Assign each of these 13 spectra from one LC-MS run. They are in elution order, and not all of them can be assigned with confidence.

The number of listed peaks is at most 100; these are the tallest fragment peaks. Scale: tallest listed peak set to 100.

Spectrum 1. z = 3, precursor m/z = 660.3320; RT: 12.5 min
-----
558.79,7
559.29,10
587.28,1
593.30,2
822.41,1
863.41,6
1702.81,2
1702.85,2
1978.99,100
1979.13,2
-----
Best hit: YIDDLKDPGPSGKPYSAR (60%)
Fragment matches:
558.79,y11++
593.30,y5
863.41,b7
1702.85,y16
1978.99,prec

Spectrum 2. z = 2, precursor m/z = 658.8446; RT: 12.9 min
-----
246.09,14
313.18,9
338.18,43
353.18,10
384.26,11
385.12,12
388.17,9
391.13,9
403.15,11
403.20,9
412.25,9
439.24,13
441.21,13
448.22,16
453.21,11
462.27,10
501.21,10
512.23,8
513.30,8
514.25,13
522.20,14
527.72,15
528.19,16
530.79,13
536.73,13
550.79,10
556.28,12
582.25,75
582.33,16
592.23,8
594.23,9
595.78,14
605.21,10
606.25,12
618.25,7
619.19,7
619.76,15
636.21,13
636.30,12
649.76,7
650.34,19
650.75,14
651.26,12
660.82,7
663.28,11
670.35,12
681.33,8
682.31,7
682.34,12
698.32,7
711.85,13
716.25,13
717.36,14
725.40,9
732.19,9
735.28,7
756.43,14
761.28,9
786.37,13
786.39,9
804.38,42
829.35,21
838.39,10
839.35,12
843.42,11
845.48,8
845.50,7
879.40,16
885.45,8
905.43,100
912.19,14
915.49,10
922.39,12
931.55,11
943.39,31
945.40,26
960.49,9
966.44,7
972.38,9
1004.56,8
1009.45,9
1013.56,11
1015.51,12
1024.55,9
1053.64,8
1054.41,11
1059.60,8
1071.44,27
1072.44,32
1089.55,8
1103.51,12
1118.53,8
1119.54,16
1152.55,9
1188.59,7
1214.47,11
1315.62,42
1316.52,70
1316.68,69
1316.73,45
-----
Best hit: VVNVTSGEIENR (99%)
Fragment matches:
313.18,b3
384.26,a4
412.25,b4
453.21,y8++
513.30,b5
582.33,b6-H2O
717.36,y6
786.37,y7-H2O
786.39,b8
804.38,y7
905.43,y8
1118.53,y10
1316.68,prec

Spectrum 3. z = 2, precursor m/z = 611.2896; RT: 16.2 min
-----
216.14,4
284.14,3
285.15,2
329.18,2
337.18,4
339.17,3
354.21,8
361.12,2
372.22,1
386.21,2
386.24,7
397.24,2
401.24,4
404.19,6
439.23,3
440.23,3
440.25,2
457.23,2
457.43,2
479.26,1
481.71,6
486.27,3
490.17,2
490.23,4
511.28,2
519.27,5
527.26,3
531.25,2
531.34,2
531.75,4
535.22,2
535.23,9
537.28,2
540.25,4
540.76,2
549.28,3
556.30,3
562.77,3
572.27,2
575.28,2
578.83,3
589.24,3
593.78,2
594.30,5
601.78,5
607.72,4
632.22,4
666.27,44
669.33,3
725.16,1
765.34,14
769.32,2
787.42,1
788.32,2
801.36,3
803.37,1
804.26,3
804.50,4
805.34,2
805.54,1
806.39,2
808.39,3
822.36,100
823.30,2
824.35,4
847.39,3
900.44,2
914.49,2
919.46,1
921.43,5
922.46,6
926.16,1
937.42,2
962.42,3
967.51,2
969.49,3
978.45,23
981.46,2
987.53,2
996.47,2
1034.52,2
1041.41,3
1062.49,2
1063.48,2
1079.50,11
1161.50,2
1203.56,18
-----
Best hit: AATGVGVMMNDR (99%)
Fragment matches:
216.14,a3
361.12,int. MND
404.19,y3
439.23,b6-H2O
531.25,y10-H2O++
535.23,y4
540.25,y10++
556.30,b7
666.27,y5
669.33,b8-H2O
765.34,y6
805.34,y7-NH3
822.36,y7
921.43,y8
978.45,y9
1079.50,y10

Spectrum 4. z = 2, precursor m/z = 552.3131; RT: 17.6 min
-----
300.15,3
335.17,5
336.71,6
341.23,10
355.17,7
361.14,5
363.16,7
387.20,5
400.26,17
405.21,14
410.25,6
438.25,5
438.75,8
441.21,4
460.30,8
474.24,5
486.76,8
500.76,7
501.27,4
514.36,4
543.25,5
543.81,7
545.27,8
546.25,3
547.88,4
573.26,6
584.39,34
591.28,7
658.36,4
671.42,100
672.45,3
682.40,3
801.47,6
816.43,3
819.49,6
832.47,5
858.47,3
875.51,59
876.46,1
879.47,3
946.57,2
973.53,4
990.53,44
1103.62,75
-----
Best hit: LDGFSAIKPR (99%)
Fragment matches:
400.26,y3
438.25,y8++
486.76,y9-H2O++
573.26,b6-H2O
584.39,y5
591.28,b6
671.42,y6
801.47,y7-NH3
832.47,b8
858.47,y8-NH3
875.51,y8
973.53,y9-NH3
990.53,y9
1103.62,prec

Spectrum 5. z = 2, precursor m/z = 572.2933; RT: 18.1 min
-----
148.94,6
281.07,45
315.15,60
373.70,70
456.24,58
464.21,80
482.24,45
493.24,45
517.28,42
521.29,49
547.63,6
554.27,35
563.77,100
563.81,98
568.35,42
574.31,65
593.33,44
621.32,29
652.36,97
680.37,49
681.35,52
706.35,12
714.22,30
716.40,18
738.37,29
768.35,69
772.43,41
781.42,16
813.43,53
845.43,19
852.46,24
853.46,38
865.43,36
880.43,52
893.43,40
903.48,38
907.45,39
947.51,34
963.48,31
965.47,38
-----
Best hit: YQATSFGITR (90%)
Fragment matches:
464.21,b4
482.24,y9-NH3++
563.77,prec-NH3++
593.33,y5
680.37,y6
781.42,y7
852.46,y8
963.48,y9-NH3

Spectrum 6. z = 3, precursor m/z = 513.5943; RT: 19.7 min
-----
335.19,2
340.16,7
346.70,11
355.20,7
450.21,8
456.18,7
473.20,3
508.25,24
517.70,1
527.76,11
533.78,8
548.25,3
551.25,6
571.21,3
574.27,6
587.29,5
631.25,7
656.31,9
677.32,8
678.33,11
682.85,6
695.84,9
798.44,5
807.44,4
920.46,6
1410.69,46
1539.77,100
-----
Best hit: KGGDDLFDKLDTSK (90%)
Fragment matches:
335.19,y3
340.16,b4-H2O
450.21,y4
456.18,b5-NH3
473.20,b5
533.78,y9++
677.32,y12++
1410.69,y13

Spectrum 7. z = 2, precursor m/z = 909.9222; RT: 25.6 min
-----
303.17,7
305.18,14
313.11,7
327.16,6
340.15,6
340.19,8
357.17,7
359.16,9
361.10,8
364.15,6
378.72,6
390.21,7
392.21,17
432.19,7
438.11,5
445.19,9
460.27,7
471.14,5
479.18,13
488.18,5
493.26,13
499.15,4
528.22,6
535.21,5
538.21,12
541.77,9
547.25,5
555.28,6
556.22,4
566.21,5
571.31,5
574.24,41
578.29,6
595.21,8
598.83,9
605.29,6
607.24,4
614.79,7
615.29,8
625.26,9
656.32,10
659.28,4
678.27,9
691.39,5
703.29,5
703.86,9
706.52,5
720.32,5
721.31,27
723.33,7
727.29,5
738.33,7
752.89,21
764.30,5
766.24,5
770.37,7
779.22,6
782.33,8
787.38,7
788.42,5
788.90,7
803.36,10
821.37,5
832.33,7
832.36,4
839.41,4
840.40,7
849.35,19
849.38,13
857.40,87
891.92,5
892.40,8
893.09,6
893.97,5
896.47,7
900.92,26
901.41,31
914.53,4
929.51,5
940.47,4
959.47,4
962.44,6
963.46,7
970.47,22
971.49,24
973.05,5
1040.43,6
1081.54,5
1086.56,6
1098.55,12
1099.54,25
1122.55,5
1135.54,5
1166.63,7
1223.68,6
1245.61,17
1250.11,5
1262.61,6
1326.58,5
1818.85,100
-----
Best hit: LEDSEFQLSNYTSSAK (99%)
Fragment matches:
305.18,y3
340.15,b3-H2O
392.21,y4
445.19,b4
493.26,y5
556.22,b5-H2O
574.24,b5
614.79,y11-NH3++
615.29,y11-NH3++ isotope
656.32,y6
703.29,b6-H2O
721.31,b6
770.37,y7
832.33,b7-NH3
849.35,b7
857.40,y8
900.92,prec-H2O++
901.41,prec-NH3++
962.44,b8
970.47,y9
1081.54,y10-NH3
1098.55,y10
1245.61,y11
1326.58,b11
1818.85,prec

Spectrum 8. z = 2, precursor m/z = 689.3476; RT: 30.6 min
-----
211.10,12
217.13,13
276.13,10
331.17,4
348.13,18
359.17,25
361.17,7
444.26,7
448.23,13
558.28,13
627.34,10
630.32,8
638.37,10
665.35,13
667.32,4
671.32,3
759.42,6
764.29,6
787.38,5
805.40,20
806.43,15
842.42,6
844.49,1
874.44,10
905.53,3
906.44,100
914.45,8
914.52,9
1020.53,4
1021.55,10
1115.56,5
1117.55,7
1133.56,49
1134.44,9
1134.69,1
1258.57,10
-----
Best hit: MINLTDELTAEK (90%)
Fragment matches:
359.17,b3
558.28,y10-H2O++
787.38,y7-H2O
805.40,y7
906.44,y8
1115.56,y10-H2O
1133.56,y10

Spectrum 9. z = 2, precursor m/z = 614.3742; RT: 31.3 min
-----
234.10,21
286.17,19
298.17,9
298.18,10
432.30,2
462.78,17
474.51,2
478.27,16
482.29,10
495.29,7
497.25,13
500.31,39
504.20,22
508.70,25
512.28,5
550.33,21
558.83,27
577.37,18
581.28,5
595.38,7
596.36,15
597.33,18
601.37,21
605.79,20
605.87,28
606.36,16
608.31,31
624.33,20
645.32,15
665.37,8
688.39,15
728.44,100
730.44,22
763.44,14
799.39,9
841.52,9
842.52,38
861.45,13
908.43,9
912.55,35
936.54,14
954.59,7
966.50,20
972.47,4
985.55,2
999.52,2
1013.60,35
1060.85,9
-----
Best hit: LTTAILNQVVR (90%)
Fragment matches:
298.18,b3-H2O
482.29,b5-H2O
500.31,b5
595.38,b6-H2O
728.44,y6
841.52,y7
912.55,y8
936.54,b9-H2O
1013.60,y9

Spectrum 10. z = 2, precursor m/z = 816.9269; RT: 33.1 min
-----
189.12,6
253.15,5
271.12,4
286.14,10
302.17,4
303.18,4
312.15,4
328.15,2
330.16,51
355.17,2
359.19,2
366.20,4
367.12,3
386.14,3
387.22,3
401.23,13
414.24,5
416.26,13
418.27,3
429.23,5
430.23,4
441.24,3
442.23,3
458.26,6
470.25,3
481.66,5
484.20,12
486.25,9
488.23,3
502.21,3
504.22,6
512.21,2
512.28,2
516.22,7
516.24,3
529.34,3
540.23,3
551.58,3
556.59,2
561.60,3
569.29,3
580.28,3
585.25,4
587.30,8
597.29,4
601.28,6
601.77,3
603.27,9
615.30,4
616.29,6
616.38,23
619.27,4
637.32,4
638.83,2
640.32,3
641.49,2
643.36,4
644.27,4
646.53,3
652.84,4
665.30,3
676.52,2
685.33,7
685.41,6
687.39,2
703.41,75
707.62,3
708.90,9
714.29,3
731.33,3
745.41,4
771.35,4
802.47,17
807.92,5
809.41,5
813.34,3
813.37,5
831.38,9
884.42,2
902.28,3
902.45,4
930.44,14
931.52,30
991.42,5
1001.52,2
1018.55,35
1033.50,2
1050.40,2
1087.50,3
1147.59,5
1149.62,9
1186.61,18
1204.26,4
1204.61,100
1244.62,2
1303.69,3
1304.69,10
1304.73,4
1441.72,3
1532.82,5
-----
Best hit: TDLVGESEVSSLIQR (99%)
Fragment matches:
302.17,a3
312.15,b3-H2O
330.16,b3
387.22,int. VSSL
416.26,y3
429.23,b4
486.25,b5
529.34,y4
587.30,a6
597.29,b6-H2O
615.30,b6
616.38,y5
685.41,y6-H2O
703.41,y6
708.90,y13++
802.47,y7
807.92,prec-H2O++
813.37,b8-H2O
831.38,b8
902.45,a9
930.44,b9
931.52,y8
1001.52,y9-NH3
1018.55,y9
1147.59,y10
1186.61,y11-H2O
1204.61,y11
1303.69,y12
1441.72,b14-NH3

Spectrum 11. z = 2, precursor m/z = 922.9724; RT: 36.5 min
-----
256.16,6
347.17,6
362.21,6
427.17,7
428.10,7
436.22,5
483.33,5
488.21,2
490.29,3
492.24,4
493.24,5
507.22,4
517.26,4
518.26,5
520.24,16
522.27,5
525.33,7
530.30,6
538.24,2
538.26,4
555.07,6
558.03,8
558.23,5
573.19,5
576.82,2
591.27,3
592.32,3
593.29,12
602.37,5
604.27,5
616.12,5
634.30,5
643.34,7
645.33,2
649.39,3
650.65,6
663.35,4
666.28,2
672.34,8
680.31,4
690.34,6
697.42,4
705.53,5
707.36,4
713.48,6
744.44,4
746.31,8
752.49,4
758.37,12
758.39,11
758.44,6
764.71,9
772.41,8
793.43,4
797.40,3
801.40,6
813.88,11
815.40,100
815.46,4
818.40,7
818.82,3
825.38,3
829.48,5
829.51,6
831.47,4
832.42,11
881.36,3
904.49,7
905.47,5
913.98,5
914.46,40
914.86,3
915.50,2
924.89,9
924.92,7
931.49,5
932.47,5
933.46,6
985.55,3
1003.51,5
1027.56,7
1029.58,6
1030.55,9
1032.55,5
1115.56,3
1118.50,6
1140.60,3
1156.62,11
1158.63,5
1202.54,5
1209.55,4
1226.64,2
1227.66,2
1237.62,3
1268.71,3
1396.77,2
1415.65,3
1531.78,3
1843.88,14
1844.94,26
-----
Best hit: VSDFGLAQLVGPSSTPNR (90%)
Fragment matches:
488.21,b5-H2O
672.34,b7-H2O
690.34,b7
758.39,y7
772.41,y15++
797.40,y8-H2O
815.40,y8
818.40,b8
913.98,prec-H2O++
914.46,y9
931.49,b9
1027.56,y10
1030.55,b10
1226.64,y12
1396.77,y14
1844.94,prec

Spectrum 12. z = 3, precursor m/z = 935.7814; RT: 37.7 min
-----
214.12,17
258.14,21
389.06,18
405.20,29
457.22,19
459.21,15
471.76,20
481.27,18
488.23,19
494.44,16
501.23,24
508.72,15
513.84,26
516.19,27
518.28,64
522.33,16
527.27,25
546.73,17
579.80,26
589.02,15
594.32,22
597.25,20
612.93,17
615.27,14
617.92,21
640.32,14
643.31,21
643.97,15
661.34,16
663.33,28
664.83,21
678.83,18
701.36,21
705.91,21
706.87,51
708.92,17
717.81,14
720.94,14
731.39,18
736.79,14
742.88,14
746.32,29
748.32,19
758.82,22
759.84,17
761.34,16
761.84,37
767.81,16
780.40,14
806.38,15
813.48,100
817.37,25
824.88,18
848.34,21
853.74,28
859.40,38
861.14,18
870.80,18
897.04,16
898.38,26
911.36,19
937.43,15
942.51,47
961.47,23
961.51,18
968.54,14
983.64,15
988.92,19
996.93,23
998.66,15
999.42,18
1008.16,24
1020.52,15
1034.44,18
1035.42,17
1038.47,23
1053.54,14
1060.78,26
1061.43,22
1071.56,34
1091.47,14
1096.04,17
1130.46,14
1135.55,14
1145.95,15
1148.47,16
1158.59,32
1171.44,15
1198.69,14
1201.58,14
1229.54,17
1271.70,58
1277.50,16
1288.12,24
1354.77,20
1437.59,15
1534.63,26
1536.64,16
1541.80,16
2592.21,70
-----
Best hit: NVPIDDDEYSVGTELSEEPVVLEEK (90%)
Fragment matches:
214.12,b2
258.14,y2-H2O
405.20,y3
459.21,int. ELSE
471.76,y8++
518.28,y4
527.27,y9-H2O++
579.80,y10++
742.88,y13-NH3++
813.48,y7
898.38,b8
942.51,y8
1053.54,y9-H2O
1061.43,b9
1071.56,y9
1130.46,b10-H2O
1148.47,b10
1158.59,y10
1229.54,b11-H2O
1271.70,y11
1534.63,b14
2592.21,y23

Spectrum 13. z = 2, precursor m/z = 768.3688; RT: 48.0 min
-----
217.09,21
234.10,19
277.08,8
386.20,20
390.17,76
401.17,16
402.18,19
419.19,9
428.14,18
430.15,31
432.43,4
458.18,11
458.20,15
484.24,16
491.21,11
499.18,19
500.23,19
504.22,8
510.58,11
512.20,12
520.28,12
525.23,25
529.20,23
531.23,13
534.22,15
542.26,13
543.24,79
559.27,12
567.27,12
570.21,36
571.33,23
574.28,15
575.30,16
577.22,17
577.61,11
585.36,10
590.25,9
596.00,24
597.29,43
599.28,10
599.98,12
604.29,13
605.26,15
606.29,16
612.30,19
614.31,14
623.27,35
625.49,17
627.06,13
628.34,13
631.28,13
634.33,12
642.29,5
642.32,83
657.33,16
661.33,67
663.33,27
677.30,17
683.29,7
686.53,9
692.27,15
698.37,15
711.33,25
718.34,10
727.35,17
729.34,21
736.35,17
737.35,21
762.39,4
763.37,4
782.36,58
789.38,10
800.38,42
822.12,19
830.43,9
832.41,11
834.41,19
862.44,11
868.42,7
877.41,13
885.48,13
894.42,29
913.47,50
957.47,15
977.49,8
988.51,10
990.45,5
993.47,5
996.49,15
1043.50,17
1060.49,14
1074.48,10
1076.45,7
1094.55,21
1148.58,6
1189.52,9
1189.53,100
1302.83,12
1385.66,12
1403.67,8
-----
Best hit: AADGDIVSAIM[Oxidation]ELTN (99%)
Fragment matches:
234.10,y2
390.17,int. IM[Oxidation]E
401.17,int. DGDI
419.19,int. SAIM[Oxidation]
430.15,b5
491.21,int. M[Oxidation]ELT
525.23,b6-H2O
543.24,b6
559.27,y5-CH4SO
605.26,y5-H2O
614.31,a7
623.27,y5
642.32,b7
711.33,b8-H2O
718.34,y6-H2O
729.34,b8
736.35,y6
782.36,b9-H2O
789.38,y7-H2O
800.38,b9
877.41,y8-NH3
894.42,y8
913.47,b10
996.49,b11-CH4SO
1060.49,b11
1189.53,b12
1385.66,b14-H2O
1403.67,b14

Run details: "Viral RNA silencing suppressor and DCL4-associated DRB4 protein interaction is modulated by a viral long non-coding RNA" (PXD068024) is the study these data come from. Source organism: Nicotiana benthamiana. Experimental condition: material: leaf; treatment: TurboID-EYFP-p14 (bait); extract: streptavidin enrichment of biotinylated proteins; dose: 200 µM biotin; time: 40 h post-infiltration plus 6 h biotin; method: timsTOF Pro 2, DDA. Protease: trypsin.